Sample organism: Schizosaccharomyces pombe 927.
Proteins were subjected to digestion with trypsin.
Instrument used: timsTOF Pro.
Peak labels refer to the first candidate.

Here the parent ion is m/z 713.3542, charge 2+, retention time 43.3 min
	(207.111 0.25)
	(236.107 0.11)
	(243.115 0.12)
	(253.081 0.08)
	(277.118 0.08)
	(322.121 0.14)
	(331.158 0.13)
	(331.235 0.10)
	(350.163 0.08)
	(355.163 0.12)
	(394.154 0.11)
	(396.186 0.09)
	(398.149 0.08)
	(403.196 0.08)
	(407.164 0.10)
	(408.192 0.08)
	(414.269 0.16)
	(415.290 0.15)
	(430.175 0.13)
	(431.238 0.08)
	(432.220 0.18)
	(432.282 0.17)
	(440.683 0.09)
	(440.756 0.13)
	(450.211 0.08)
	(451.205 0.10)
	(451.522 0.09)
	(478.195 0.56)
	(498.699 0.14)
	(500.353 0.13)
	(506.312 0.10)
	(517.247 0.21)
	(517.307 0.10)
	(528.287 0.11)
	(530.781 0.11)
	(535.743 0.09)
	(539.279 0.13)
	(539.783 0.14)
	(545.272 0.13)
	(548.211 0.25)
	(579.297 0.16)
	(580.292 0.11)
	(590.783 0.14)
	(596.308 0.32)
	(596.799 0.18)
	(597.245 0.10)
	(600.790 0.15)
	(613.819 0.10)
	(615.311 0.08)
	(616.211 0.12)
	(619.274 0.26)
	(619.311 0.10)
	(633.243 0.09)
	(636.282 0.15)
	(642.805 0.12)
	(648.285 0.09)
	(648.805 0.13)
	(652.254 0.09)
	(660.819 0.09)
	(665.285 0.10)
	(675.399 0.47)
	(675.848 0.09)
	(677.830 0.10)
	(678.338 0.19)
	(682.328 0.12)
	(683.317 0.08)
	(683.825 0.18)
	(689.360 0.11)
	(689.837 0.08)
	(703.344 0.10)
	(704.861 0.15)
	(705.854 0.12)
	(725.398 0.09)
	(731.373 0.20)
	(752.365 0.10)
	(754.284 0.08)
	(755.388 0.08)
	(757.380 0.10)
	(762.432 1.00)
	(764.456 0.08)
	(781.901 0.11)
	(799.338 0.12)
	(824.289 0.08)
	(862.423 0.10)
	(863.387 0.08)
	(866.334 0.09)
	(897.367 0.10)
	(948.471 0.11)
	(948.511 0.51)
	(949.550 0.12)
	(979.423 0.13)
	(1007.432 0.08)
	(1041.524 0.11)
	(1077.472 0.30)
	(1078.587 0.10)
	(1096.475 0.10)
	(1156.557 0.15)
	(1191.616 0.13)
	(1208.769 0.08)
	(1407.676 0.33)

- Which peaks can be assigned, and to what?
  331.235 y3 +IAK | 432.282 y4 +T | 675.399 y6 +DK | 762.432 y7 +S | 948.511 y8 +W | 539.279 y9(2+) +E | 1191.616 y10 +N | 596.308 y10(2+) | 677.830 y11(2+) +Y | 478.195 b4 | 866.334 b7 +WSD | 414.269 y4-H2O | 1077.472 b9-H2O | 207.111 a2 | 430.175 internal NEW | 539.783 y9(2+) M+1

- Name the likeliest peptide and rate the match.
  #1 AYNEWSDKTIAK	0.99

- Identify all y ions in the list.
  y3, y4, y6, y7, y8, y9, y10 and y11.

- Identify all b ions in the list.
  b4 and b7.

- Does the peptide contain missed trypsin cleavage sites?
  1: after K8.

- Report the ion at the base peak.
  m/z 762.432: y7, the last 7 residues (SDKTIAK), charge 1+.